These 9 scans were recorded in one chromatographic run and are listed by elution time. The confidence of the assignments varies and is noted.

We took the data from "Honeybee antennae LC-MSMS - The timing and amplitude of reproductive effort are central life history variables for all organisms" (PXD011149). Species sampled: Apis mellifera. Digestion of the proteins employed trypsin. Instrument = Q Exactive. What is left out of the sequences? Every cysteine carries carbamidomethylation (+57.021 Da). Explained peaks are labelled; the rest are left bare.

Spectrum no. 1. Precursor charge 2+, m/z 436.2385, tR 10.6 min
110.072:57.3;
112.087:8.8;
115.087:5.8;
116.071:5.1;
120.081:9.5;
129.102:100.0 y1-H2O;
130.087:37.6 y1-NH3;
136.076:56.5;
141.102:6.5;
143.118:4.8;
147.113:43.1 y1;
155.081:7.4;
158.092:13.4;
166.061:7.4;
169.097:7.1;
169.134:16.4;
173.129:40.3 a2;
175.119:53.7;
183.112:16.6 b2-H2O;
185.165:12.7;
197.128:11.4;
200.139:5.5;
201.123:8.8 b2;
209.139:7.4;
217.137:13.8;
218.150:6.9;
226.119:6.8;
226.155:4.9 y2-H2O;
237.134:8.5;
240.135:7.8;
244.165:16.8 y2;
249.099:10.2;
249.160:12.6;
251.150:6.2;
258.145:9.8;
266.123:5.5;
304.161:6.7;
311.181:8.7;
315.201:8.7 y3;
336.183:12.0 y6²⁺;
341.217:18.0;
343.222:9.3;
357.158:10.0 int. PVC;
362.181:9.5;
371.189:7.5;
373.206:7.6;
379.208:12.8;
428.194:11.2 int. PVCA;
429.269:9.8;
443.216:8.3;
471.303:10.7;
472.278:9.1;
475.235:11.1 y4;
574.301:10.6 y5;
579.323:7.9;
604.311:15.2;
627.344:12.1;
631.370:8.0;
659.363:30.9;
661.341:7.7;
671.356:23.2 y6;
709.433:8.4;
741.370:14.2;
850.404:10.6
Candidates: {"TVPVCAPK": 0.95}
Chemical formula: C38H66N10O11S | Calculated mass: 870.4633 Da | Precursor mass error: -1.0 ppm | Species: Apis mellifera

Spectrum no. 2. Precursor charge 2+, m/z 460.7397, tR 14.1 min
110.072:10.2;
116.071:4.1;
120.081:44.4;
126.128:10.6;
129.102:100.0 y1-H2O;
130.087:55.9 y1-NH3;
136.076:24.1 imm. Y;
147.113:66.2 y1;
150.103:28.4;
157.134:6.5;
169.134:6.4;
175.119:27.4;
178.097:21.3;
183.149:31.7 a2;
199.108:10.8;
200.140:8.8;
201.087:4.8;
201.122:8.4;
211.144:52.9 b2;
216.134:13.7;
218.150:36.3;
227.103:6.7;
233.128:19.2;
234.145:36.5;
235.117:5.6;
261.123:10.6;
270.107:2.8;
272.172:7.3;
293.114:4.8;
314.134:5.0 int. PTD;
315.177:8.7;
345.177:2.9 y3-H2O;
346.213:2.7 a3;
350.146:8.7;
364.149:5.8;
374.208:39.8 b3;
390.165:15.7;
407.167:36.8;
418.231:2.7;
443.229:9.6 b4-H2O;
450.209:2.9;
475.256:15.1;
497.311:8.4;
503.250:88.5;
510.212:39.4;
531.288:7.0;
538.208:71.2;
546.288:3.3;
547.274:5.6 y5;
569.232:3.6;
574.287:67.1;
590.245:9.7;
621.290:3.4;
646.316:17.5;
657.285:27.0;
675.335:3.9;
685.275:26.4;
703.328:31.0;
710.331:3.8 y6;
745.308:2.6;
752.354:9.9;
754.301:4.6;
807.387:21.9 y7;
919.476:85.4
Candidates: {"LPYSPTDK": 0.60}

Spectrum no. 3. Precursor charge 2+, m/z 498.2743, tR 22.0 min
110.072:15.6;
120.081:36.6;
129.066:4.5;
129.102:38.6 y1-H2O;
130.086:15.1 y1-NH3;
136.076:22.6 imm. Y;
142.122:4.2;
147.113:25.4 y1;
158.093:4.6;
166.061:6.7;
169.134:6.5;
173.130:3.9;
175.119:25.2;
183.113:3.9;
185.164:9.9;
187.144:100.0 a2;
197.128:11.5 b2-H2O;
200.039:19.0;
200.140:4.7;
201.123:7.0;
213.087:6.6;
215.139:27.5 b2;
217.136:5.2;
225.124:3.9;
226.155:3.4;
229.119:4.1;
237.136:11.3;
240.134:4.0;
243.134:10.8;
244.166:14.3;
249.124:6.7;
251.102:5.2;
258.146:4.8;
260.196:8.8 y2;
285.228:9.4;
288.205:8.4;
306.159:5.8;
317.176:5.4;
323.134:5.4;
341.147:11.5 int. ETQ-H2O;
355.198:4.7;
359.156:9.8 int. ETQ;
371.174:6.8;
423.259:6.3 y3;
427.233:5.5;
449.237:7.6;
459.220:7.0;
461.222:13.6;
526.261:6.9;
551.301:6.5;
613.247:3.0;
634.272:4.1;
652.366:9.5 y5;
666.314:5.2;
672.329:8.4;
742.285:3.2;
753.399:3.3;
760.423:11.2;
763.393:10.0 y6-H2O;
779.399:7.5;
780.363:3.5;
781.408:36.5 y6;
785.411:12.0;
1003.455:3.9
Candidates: {"TLETQYLK": 0.80}

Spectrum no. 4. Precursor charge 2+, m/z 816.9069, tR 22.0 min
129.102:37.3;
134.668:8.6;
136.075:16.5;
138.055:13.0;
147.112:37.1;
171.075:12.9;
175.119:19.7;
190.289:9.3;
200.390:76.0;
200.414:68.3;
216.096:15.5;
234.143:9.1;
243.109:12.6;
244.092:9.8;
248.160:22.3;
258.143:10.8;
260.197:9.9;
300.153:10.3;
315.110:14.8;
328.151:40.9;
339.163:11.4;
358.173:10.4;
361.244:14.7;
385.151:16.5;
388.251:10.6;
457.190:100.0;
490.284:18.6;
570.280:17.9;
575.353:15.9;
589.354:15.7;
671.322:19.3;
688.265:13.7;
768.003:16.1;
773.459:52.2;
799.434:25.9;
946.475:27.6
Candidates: unidentified

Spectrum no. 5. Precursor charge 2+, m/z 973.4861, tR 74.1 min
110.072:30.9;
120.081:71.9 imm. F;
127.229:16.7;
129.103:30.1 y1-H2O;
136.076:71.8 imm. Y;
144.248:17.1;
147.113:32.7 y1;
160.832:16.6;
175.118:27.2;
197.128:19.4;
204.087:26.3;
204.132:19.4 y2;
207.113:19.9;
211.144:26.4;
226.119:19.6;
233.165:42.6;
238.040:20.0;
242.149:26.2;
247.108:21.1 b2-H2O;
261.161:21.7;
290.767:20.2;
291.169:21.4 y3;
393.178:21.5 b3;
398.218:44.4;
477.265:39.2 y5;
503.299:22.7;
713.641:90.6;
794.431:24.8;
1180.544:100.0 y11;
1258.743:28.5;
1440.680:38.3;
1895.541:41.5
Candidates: {"YTQLFINNNFVDSVSGK": 0.90}
Chemical formula: C88H132N22O28 | Calculated mass: 1944.9581 Da | Precursor mass error: -0.3 ppm | Species: Apis mellifera

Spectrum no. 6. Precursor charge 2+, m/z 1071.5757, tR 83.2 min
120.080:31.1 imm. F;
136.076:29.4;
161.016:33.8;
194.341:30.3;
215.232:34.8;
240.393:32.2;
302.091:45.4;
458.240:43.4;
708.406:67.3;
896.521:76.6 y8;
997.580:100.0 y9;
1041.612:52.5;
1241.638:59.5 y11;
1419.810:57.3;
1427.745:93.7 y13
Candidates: {"IVFNQLSVEDTPVLNIANR": 0.60}

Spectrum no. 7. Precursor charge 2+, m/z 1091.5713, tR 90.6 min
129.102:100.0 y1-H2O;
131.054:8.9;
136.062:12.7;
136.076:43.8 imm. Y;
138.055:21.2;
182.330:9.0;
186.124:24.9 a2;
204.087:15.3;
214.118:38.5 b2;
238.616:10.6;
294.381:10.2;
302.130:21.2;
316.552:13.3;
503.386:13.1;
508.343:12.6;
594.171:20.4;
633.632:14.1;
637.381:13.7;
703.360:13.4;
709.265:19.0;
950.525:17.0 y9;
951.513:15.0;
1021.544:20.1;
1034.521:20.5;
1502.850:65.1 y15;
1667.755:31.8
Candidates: {"NVSDYTPLSLAASGGYVNIIK": 0.60}

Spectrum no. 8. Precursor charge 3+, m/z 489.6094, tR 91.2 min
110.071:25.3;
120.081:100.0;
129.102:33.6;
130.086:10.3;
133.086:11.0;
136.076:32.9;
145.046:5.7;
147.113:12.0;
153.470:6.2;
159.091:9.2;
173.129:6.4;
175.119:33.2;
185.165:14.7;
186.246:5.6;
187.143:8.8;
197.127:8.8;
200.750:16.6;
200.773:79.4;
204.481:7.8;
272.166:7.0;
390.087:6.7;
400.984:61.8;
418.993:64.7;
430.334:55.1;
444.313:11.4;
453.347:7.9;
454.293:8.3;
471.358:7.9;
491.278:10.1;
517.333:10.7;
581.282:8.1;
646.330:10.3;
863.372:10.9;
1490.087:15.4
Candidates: unknown

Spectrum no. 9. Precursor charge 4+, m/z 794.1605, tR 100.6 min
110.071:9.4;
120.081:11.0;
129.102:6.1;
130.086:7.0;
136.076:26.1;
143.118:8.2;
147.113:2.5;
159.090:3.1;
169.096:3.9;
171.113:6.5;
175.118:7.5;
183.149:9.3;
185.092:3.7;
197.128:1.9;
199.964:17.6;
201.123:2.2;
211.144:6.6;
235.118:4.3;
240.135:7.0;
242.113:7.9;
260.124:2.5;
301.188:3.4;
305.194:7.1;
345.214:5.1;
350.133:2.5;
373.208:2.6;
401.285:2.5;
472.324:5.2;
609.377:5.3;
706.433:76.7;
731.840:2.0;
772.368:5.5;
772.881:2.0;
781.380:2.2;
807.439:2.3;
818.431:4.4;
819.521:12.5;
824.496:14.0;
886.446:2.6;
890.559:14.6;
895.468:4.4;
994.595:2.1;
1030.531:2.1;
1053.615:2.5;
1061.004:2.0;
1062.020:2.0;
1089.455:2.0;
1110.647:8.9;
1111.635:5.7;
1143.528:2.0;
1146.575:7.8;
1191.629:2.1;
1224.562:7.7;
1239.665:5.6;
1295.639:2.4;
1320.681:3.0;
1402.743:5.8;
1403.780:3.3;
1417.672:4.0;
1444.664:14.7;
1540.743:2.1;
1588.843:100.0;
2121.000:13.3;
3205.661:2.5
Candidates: unknown